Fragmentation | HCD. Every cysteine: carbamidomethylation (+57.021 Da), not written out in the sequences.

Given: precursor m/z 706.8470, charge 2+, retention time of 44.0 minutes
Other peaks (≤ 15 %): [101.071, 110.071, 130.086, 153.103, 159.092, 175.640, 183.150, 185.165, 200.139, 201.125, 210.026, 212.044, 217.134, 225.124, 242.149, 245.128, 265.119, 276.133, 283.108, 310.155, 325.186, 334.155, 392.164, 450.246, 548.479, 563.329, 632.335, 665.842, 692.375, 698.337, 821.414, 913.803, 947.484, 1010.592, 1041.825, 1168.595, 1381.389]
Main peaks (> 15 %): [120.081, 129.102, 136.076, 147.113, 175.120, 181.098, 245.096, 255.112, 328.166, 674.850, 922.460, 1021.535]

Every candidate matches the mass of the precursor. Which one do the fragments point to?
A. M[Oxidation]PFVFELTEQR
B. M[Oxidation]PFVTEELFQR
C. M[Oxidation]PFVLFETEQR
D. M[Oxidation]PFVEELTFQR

B, namely M[Oxidation]PFVTEELFQR.

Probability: 0.99
Peak labels: 175.12 y1 +R; 450.25 y3 +FQ; 563.33 y4 +L; 692.38 y5 +E; 821.41 y6 +E; 922.46 y7 +T; 1021.54 y8 +V; 1168.60 y9 +F; 245.10 b2 +M[Oxidation]P; 392.16 b3 +F; 181.10 b2-CH4SO; 328.17 b3-CH4SO; 674.85 precursor-CH4SO(2+); 698.34 precursor-NH3(2+); 201.13 internal-VT; 217.13 internal-PF-CO; 245.13 internal-PF; 276.13 internal-FQ; 101.07 Q immonium; 120.08 F immonium